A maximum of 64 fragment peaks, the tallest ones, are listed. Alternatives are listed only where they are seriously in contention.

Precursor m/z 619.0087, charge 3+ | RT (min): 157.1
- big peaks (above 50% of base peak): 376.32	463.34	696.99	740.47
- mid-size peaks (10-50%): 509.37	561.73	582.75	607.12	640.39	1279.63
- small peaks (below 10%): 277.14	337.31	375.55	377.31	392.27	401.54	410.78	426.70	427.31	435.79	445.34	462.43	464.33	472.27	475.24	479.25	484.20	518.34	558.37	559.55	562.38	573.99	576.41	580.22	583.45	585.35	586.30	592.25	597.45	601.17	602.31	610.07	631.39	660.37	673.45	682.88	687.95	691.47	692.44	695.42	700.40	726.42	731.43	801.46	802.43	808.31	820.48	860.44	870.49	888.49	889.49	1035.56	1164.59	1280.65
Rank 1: (tmt)-ELLDTSFEDLSK(tmt)
Confidence: very strong, 99%
Modified residues: a TMT 6/10/11-plex tag on the N-terminus and a TMT 6/10/11-plex tag on K12
Chemical formula: C77[13C]8H137N15[15N]2O28
Theoretical neutral mass: 1854.0028 Da
Error: +0.8 ppm
Share of listed intensity explained: 81%
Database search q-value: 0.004
Protein match: Ribonuclease P protein subunit p38 (RPP38, P78345)
Residues: 230-241
Peak identities: y1 (376.32), y1 iso1 (377.31), b6-H2O++ (435.79), y2 (463.34), y2 iso1 (464.33), b2 (472.27), b7-H2O++ (509.37), b7++ (518.34), y3-H2O (558.37), y3 (576.41), b8++ (582.75), b3 (585.35), b3 iso1 (586.30), b9-H2O++ (631.39), b9++ (640.39), y4-H2O (673.45), b10-H2O++ (687.95), y4 (691.47), y4 iso1 (692.44), b10++ (696.99), b4 (700.40), b11-H2O++ (731.43), b11++ (740.47), b5 (801.46), y5 (820.48), b6-H2O (870.49), b6 (888.49), b6 iso1 (889.49), b7 (1035.56), b8 (1164.59), b9 (1279.63), b9 iso1 (1280.65)

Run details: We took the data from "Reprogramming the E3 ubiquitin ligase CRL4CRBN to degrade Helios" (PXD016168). This one is from Homo sapiens. Sample details: run type: fraction series; strain: Jurkat; material: cells; health: T-cell acute lymphoblastic leukemia cell line; time: 4 hours; tmt channels: vehicle (DMSO) x3, ALV1 1 µM, ALV2 1 µM; fraction: 9. Protein digestion was performed with trypsin. Acquisition details: instrument Orbitrap Fusion Lumos, fragmentation CID. MS2 resolution: low (0.5 m/z tolerance).